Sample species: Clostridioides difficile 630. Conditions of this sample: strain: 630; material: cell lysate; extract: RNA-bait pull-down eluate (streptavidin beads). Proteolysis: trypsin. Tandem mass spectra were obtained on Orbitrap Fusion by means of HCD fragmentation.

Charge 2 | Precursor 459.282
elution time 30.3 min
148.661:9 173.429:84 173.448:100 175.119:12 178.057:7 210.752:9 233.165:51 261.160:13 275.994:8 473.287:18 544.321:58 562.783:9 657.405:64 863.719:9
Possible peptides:
- FLIAANLR, 0.99
Monoisotopic mass: 916.5494 Da
Intensity explained: 48%
Bond coverage: 4 of 7
Protein match: Pentapeptide repeat protein (CD630_36210, Q181M2)
Order taken from the database: F1-L2, A5-L7
What each peak is:
148.661:9 [n/a] 173.429:84 [n/a] 173.448:100 [n/a] 175.119:12 [y1] 178.057:7 [n/a] 210.752:9 [n/a] 233.165:51 [a2] 261.160:13 [b2] 275.994:8 [n/a] 473.287:18 [y4] 544.321:58 [y5] 562.783:9 [n/a] 657.405:64 [y6] 863.719:9 [n/a]